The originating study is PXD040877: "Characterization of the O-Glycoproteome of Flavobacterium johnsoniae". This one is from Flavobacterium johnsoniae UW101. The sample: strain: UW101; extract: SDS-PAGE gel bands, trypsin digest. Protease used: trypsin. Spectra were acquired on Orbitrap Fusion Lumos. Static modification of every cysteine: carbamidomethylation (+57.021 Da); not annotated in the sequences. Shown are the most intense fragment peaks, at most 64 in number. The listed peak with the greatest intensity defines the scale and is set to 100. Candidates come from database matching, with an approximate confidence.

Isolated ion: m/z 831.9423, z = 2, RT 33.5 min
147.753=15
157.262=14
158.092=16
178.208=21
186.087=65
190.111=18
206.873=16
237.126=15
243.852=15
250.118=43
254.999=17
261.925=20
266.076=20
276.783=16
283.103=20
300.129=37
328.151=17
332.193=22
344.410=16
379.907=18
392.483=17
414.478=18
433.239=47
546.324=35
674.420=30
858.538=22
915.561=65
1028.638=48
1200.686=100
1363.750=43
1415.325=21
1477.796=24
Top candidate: NANYGDLGALKITGQK
Reliability: confident, 99%
Modified residues: none; Calculated monoisotopic mass: 1661.8737 Da; Precursor mass error: -2.2 ppm; Protein match: Carboxyl-terminal processing peptidase-1 (Fjoh_1430, A5FK03); Organism: Flavobacterium johnsoniae; Precursor neutral mass: 1661.870 Da
Explained peaks: 1200.686 = y_12, 186.087 = b_2, 915.561 = y_9, 1028.638 = y_10, 433.239 = y_4, 1363.750 = y_13, 300.129 = b_3, 546.324 = y_5, 674.420 = y_6, 1477.796 = y_14, 332.193 = y_3, 858.538 = y_8, 283.103 = b_3-NH3, 158.092 = a_2